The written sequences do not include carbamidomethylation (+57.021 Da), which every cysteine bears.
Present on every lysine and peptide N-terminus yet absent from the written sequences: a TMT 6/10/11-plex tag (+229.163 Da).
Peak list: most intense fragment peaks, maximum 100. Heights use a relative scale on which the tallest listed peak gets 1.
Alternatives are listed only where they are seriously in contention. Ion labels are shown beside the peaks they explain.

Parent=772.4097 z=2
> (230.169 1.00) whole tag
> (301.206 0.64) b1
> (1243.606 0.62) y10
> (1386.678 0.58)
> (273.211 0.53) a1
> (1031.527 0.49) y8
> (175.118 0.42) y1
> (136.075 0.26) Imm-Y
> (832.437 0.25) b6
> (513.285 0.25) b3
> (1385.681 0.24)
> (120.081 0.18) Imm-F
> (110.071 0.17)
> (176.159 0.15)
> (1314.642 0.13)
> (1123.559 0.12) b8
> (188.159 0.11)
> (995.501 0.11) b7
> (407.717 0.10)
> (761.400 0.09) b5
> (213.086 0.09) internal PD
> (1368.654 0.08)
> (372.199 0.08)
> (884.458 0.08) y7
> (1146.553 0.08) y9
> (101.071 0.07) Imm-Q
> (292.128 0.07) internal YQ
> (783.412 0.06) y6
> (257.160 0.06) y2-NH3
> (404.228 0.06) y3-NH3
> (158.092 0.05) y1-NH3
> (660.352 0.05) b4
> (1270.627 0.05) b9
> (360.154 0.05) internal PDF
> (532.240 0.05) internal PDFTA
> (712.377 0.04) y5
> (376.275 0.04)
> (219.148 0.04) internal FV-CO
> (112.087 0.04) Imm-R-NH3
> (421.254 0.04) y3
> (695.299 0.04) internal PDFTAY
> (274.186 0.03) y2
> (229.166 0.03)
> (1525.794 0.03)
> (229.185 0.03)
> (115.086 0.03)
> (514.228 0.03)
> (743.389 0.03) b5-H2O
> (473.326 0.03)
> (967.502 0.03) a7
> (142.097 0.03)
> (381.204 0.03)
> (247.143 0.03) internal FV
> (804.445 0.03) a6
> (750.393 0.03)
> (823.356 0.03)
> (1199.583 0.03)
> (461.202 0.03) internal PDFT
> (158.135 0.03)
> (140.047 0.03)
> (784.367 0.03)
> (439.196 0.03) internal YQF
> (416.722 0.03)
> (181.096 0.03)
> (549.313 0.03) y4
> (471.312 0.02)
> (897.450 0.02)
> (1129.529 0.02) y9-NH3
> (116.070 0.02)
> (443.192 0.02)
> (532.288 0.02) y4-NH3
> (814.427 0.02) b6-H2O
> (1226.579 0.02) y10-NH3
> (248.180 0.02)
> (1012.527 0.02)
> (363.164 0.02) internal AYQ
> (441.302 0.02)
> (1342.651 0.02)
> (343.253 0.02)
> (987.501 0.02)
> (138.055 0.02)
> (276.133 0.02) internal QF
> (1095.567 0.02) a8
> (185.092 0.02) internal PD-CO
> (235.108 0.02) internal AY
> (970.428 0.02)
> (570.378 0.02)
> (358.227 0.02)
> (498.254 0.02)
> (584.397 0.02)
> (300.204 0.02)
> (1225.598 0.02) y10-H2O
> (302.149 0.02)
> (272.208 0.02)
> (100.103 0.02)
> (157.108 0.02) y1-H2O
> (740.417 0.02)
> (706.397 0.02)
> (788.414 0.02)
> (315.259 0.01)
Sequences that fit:
* APDFTAYQFVR	secure
Formula: C70[13C]4H107N16[15N]O19
Calculated monoisotopic mass: 1542.8034 Da
Precursor mass error: +1.0 ppm
Matched intensity: 71%
Bonds covered: 10 of 10
Protein's organism: Nematostella vectensis
Neutral mass: 1542.805 Da

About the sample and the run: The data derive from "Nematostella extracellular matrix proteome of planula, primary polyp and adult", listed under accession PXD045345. The sample originates from Nematostella vectensis. Recorded for this sample: material: decellularized mesoglea (extracellular matrix). Proteins were cut into peptides with trypsin. Acquired on Q Exactive.